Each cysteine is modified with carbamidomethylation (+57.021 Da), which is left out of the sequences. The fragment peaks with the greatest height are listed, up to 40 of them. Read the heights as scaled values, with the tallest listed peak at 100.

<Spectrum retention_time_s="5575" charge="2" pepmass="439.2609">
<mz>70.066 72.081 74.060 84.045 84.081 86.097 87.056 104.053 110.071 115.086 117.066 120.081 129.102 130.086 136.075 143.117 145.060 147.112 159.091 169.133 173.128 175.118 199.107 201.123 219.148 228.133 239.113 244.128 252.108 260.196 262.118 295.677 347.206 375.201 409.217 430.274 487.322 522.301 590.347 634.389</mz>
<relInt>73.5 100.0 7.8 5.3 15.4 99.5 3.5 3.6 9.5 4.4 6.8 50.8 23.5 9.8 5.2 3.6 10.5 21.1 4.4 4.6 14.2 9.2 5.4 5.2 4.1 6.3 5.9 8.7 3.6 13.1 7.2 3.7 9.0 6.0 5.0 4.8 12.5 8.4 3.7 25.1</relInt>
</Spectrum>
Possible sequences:
- SGVFGGILK, near certain
Mods: none
Chemical formula: C41H68N10O11
Monoisotopic mass: 876.5069 Da
Share of listed intensity explained: 67%
Backbone bonds with an ion: 5 of 8
Protein: Uncharacterized LOC115573344 (apol1, A0A671WG68)
Protein positions: 118-126
Taxon: Sparus aurata
Measured neutral mass: 876.507 Da
What each peak is: y_1 +K at 147.112 | y_2 +L at 260.196 | y_5 +GGI at 487.322 | y_6 +F at 634.389 | b_2 +SG at 145.060 | b_3 +V at 244.128 | y_1-18 at 129.102 | y_1-17 at 130.086 | a_2 at 117.066 | int(GGI) at 228.133 | int(FGG) at 262.118 | int(FGGI) at 375.201 | imm V at 72.081 | imm K-17 at 84.081 | imm L/I at 86.097 | imm F at 120.081

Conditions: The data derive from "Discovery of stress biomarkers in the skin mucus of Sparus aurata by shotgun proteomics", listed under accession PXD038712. Material from Sparus aurata was analysed. Protein digestion was performed with trypsin. Acquired on Q Exactive.